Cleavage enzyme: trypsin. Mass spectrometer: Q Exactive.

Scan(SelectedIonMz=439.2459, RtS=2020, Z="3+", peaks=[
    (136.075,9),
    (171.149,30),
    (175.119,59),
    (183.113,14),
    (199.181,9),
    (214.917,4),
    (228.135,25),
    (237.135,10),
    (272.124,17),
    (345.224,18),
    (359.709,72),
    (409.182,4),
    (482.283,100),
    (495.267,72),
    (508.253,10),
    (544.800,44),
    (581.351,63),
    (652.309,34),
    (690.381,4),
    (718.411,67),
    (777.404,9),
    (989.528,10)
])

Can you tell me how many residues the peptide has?
13 residues in total.

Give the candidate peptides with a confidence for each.
* GAVVDGVHVHAVR [0.99]

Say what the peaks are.
175.119 (y1), 345.224 (y3), 482.283 (y4), 581.351 (y5), 718.411 (y6), 359.709 (y6^2), 989.528 (y9), 495.267 (y9^2), 544.800 (y10^2), 228.135 (b3), 237.135 (int(VH)), 272.124 (int(VDG)), 409.182 (int(DGVH))

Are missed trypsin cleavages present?
No missed cleavages.

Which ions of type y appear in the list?
y1, y3, y4, y5, y6, y9 and y10.

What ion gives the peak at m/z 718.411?
It is y6 at m/z 718.411: the last 6 residues (HVHAVR), charge 1+.